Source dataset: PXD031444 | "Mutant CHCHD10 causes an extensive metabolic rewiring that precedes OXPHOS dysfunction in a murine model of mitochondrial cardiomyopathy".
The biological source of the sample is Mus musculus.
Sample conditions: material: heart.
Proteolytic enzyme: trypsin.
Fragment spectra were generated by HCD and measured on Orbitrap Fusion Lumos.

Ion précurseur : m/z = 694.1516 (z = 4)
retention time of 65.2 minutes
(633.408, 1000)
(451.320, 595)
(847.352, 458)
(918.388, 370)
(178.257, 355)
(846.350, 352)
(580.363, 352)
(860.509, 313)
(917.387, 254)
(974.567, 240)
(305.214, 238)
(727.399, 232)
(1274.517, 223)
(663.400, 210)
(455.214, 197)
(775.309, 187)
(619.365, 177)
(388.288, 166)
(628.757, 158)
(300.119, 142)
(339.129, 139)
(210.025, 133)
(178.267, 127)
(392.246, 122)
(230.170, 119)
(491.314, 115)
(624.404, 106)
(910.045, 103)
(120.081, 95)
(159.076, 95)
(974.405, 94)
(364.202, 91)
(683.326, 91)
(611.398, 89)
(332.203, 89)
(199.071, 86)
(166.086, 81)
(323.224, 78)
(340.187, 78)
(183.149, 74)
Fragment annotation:
- 451.320: y1
- 580.363: y2
- 727.399: y3
- 364.202: y3++
- 392.246: b1
- 491.314: b2
- 633.408: b6++
- 860.509: b10++
- 910.045: b11++
- 974.567: b12++
- 663.400: y3-CH4SO
- 332.203: y3-CH4SO++
- 624.404: b6-H2O++
- 340.187: internal-PLE
- 455.214: internal-PLED
- 683.326: internal-PLEDVE
- 305.214: intact tag
Sequences that fit:
1) (+304.21)-SVQITK(+304.21)PLEDVEVM(+15.99)EK(+304.21): confident
Calculated mass: 2772.5765 Da | Mass error: +0.3 ppm | Measured neutral mass: 2772.577 Da | Residues whose order the peaks leave open: Q3-K6, P7-D10